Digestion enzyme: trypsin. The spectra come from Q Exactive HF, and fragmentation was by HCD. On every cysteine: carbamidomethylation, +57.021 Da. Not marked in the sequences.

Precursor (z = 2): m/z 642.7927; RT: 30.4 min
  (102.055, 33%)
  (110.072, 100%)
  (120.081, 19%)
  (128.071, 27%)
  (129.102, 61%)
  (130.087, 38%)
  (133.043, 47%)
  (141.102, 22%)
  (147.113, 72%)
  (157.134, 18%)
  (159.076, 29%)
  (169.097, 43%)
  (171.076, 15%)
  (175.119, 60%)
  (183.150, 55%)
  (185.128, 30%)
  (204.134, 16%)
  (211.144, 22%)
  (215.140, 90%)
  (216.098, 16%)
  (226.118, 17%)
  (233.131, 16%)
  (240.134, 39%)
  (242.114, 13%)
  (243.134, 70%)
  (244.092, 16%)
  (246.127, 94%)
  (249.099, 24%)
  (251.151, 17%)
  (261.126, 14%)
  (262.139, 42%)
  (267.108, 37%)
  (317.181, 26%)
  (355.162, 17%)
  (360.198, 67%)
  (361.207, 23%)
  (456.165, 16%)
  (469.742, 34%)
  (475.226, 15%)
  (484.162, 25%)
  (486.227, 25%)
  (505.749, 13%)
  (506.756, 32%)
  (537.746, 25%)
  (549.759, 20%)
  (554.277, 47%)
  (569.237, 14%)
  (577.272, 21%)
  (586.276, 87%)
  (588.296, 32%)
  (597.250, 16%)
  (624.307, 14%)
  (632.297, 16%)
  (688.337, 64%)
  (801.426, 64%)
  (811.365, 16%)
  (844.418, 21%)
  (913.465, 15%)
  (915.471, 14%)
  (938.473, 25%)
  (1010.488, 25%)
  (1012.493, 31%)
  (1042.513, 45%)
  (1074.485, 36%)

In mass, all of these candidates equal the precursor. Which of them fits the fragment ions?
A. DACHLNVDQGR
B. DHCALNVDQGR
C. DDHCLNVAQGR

Best fit: A
Ion types: b and y; matched: 10 for A, 7 for B and 2 for C.

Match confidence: 99%
Explained peaks:
175.119 → y1
360.198 → y3
475.226 → y4
688.337 → y6
801.426 → y7
938.473 → y8
469.742 → y8++
549.759 → y9++
484.162 → b4
597.250 → b5
159.076 → a2
456.165 → a4
110.072 → imm(H)
133.043 → imm(C(cam))